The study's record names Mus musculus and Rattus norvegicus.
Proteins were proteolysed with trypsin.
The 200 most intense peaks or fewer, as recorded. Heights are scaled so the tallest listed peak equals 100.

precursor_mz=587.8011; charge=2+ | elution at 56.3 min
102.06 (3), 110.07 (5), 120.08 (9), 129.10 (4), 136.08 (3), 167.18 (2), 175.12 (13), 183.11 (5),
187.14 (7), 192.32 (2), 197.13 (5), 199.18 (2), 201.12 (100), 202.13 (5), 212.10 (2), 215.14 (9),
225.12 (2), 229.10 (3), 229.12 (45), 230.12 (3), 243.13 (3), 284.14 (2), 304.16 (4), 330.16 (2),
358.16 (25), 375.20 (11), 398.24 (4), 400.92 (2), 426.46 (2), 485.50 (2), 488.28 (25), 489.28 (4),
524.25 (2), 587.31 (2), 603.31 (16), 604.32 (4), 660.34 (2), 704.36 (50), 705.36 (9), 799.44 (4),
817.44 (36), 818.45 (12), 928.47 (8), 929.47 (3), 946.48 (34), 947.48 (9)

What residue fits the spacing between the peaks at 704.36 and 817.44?
Delta = 113.08; match: leucine or isoleucine (L/I) (residue mass 113.08).

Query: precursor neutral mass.
The value is 1173.588 Da, the product of (m/z − 1.00728) and 2.

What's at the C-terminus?
The residue is arginine (R).

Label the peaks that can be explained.
175.12 = y1 +R | 304.16 = y2 +E | 375.20 = y3 +A | 488.28 = y4 +L | 603.31 = y5 +D | 704.36 = y6 +T | 817.44 = y7 +L | 946.48 = y8 +E | 229.12 = b2 +DL | 358.16 = b3 +E | 799.44 = y7-18 | 928.47 = y8-18 | 201.12 = a2 | 330.16 = a3 | 187.14 = int. LT-28 | 197.13 = int. LT-18 | 215.14 = int. LT | 225.12 = int. LE-18 | 243.13 = int. LE | 102.06 = Imm-E | 202.13 = a2+i | 230.12 = b2+i | 489.28 = y4+i | 604.32 = y5+i | 705.36 = y6+i | 818.45 = y7+i | 929.47 = y8-18+i | 947.48 = y8+i

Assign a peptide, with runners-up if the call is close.
DLELTDLAER
Estimated probability: 99%
Other possibilities: nothing close

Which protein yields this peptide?
Neurofascin (Nfasc, Q810U3, Mus musculus), residues 633 to 642 (other genes whose proteins hold it: 1).

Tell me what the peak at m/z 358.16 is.
What appears at m/z 358.16 is b3, namely the first 3 residues (DLE), charge 1+.

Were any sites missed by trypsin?
None.